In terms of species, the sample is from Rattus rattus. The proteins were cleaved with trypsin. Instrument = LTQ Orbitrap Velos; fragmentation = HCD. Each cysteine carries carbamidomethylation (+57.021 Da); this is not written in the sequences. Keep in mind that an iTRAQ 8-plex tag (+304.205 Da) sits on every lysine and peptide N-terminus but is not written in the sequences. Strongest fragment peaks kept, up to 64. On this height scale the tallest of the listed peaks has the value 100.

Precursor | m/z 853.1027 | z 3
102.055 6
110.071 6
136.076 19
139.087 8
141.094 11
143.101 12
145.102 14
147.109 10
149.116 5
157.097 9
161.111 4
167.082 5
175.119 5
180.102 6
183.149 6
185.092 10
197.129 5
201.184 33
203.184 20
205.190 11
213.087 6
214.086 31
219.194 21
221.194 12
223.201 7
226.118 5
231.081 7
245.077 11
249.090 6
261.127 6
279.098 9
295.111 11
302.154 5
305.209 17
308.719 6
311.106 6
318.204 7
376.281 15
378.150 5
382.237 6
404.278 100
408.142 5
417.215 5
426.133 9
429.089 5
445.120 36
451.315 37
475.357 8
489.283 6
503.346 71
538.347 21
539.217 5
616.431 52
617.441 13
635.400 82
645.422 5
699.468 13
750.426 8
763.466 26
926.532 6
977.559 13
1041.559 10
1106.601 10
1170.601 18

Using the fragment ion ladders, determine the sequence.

The precursor at m/z 853.1027, charge 3+, has a neutral mass of 2556.286 Da.

From the C-terminus, the y series, with water plus one proton (19.018) as its origin:
y1 451.315: +432.297 = K(+304.21)
y2 538.347: +87.032 = S
y3 635.400: +97.053 = P
y4 750.426: +115.026 = D
Delta mass, final y ion to intact peptide (MH+): 1806.87 = an unresolved gap

b ladder, read from the N-terminal end, beginning with a proton (1.007):
b1 404.278: +403.271 = V with the terminal +304.21
b2 503.346: +99.068 = V
b3 616.431: +113.085 = L/I
b4 763.466: +147.035 = M(+15.99)
b5 926.532: +163.066 = Y
b6 1041.559: +115.027 = D
b7 1170.601: +129.042 = E

Across the two ladders, b 1170.601 to the complement of y 750.426: 637.27 = an unresolved gap

The steps fix VVLM[+15.9949]YDE[637.27 Da]DPSK, where a mass stands for residues that they leave open. Any L could be I.

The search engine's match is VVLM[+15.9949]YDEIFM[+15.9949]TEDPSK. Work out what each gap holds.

637.27 = IFM[+15.9949]TE (calculated 637.278)
Its calculated mass is 2556.295 Da, and the precursor gives 2556.286.

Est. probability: 0.99
Peaks accounted for: b1 = 404.278; y3 = 635.400; b2 = 503.346; b3 = 616.431; y1 = 451.315; b4 = 763.466; y2 = 538.347; immonium Y = 136.076; b7 = 1170.601; whole tag = 305.209; a1 = 376.281; b4-CH4SO = 699.468; b3 isotope = 617.441; b6-CH4SO = 977.559; int. FM[+15.9949] = 295.111; int. DE = 245.077; b7-CH4SO = 1106.601; b6 = 1041.559; int. PS = 185.092; int. YD = 279.098; int. PS-CO = 157.097; int. M[+15.9949]YD = 426.133; a2 = 475.357; y4 = 750.426; y3++ = 318.204; int. M[+15.9949]T-H2O = 231.081; int. LM[+15.9949] = 261.127; int. M[+15.9949]Y = 311.106; immonium E = 102.055; int. M[+15.9949]T = 249.090; int. DP = 213.087; b5 = 926.532; int. YDE = 408.142; int. LM[+15.9949]YD = 539.217; int. PS-H2O = 167.082